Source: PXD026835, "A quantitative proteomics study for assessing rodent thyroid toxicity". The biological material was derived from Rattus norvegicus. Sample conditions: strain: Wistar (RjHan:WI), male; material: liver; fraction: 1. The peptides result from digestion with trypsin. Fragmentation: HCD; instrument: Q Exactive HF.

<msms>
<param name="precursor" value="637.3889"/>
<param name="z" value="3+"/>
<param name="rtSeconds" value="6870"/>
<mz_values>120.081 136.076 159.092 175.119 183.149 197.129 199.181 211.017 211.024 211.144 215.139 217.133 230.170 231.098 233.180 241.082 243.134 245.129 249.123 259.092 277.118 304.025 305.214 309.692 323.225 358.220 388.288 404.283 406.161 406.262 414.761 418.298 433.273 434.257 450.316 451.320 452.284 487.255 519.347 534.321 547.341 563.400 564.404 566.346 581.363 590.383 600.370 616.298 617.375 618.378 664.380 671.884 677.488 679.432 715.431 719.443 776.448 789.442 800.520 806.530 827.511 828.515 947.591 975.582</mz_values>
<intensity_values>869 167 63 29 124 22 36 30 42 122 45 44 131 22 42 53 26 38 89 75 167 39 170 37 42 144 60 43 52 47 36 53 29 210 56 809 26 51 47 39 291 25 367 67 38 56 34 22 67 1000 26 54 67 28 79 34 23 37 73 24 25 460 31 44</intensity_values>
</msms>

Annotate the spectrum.
451.320 y1, 564.404 y2, 677.488 y3, 806.530 y4, 434.257 b1, 547.341 b2, 618.378 b3, 715.431 b4, 828.515 b5, 975.582 b6, 600.370 b3-H2O, 406.262 a1, 519.347 a2, 590.383 a3, 800.520 a5, 947.591 a6, 183.149 int(PL-CO), 211.144 int(PL), 215.139 int(EL-CO), 231.098 int(EE-CO), 241.082 int(EE-H2O), 243.134 int(EL), 249.123 int(FE-CO), 259.092 int(EE), 277.118 int(FE), 406.161 int(FEE), 487.255 int(PLFE), 616.298 int(PLFEE), 120.081 imm. F, 305.214 intact tag

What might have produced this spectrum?
[+304.2071]-ELAPLFEELIK[+304.2071]
Confidence in the match: 99%

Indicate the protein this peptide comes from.
Ragulator complex protein LAMTOR3 (Lamtor3, Q5U204), residues 109 to 119.

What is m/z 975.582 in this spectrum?
The peak at m/z 975.582 is the ion b6, which here means the first 6 residues (ELAPLF), charge 1+.

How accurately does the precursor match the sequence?
Calculated m/z: 637.3880; error: +1.4 ppm.